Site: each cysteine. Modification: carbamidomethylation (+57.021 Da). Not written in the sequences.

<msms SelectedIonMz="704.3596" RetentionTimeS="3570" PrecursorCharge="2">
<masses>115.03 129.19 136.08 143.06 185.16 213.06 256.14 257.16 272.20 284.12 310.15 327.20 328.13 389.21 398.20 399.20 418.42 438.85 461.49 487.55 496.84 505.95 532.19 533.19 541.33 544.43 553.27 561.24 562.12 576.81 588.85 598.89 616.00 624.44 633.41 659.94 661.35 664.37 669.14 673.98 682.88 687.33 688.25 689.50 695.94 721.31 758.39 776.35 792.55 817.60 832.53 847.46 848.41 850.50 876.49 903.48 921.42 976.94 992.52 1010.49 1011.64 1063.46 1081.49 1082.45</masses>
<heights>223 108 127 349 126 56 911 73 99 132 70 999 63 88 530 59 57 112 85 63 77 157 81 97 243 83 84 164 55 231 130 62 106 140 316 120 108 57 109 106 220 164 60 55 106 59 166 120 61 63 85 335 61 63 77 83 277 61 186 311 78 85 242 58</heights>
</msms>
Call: (+43.01)-VLAAYADKDKEAA
Probability: 0.90
Calculated mass: 1406.7042 Da
Precursor error: +0.3 ppm
Explained intensity: 65%
Bonds covered: 9 of 12
Source protein: Large ribosomal subunit protein uL10 (rplJ, A0A147J6J5)
Residues the ladder does not order: D9-A12
Fragment assignments: 327.20 = b3, 256.14 = b2, 398.20 = b4, 143.06 = b1, 847.46 = y8, 633.41 = y12++, 1010.49 = y9, 541.33 = y10++, 1081.49 = y10, 576.81 = y11++, 115.03 = a1, 758.39 = y7-H2O, 561.24 = b5, 505.95 = y9++, 624.44 = b11++ or y12-H2O++, 136.08 = imm. Y, 776.35 = y7, 659.94 = b12++, 661.35 = y6, 533.19 = y5, 1063.46 = y10-H2O, 1011.64 = y9 M+1, 496.84 = y9-H2O++, 310.15 = b3-NH3, 848.41 = y8 M+1, 399.20 = b4 M+1, 1082.45 = y10 M+1, 562.12 = b5 M+1

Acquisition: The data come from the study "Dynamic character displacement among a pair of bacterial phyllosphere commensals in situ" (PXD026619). Species in the dataset: Rhizobium sp. Leaf68 and Sphingomonas sp. Leaf257. Cell pellets lysed in urea with sonication, reduced, alkylated, trypsin digested, C18 desalted; analysed by nanoUPLC on Orbitrap Fusion Tribrid, 3% ACN/0.1% FA resolubilization. Cleaved with trypsin. Spectra from Orbitrap Fusion, fragmentation method HCD. Expect fragment mass errors of up to 0.5 m/z.